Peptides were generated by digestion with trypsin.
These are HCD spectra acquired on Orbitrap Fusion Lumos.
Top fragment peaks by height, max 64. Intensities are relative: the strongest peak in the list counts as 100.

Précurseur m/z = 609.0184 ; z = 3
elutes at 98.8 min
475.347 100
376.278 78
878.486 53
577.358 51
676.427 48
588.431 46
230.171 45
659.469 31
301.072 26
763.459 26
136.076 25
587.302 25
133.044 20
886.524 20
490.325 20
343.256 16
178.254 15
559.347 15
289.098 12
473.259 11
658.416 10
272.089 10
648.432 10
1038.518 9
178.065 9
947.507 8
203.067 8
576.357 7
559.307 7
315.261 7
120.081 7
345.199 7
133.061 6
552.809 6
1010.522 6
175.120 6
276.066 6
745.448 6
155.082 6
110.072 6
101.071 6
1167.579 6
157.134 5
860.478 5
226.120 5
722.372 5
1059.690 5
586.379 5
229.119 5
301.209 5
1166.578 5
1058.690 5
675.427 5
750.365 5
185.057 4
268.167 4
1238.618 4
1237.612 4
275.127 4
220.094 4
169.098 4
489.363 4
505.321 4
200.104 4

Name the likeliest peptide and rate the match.
[TMT6plex]-LFSVSDC[Carbamidomethyl]QAIVK[TMT6plex] 99%

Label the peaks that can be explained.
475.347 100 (y2)
376.278 78 (y1)
878.486 53 (b6)
577.358 51 (b3)
676.427 48 (b4)
588.431 46 (y3)
230.171 45 (cleaved tag)
659.469 31 (y4)
301.072 26 (unassigned)
763.459 26 (b5)
136.076 25 (unassigned)
587.302 25 (unassigned)
133.044 20 (imm C(cam))
886.524 20 (unassigned)
490.325 20 (b2)
343.256 16 (b1)
178.254 15 (unassigned)
559.347 15 (b3-18)
289.098 12 (int C[Carbamidomethyl]Q)
473.259 11 (unassigned)
658.416 10 (b4-18)
272.089 10 (unassigned)
648.432 10 (a4)
1038.518 9 (b7)
178.065 9 (unassigned)
947.507 8 (unassigned)
203.067 8 (int SD)
576.357 7 (unassigned)
559.307 7 (unassigned)
315.261 7 (a1)
120.081 7 (imm F)
345.199 7 (unassigned)
133.061 6 (unassigned)
552.809 6 (unassigned)
1010.522 6 (a7)
175.120 6 (unassigned)
276.066 6 (int DC[Carbamidomethyl])
745.448 6 (b5-18)
155.082 6 (unassigned)
110.072 6 (unassigned)
101.071 6 (imm Q)
1167.579 6 (b8 isotope)
157.134 5 (unassigned)
860.478 5 (b6-18)
226.120 5 (unassigned)
722.372 5 (unassigned)
1059.690 5 (unassigned)
586.379 5 (unassigned)
229.119 5 (unassigned)
301.209 5 (unassigned)
1166.578 5 (b8)
1058.690 5 (unassigned)
675.427 5 (unassigned)
750.365 5 (unassigned)
185.057 4 (int SD-18)
268.167 4 (unassigned)
1238.618 4 (b9 isotope)
1237.612 4 (b9)
275.127 4 (unassigned)
220.094 4 (unassigned)
169.098 4 (unassigned)
489.363 4 (unassigned)
505.321 4 (unassigned)
200.104 4 (int QA)

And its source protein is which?
Putative RNA methylase (Dhaf_3242, B8G1K8), residues 104 to 115.

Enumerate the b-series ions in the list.
b1, b2, b3, b4, b5, b6, b7, b8 and b9.

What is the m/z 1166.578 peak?
At m/z 1166.578: b8, corresponding to the first 8 residues (LFSVSDCQ), charge 1+.

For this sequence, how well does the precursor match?
Since the calculated m/z is 609.0146, the error works out to +6.2 ppm.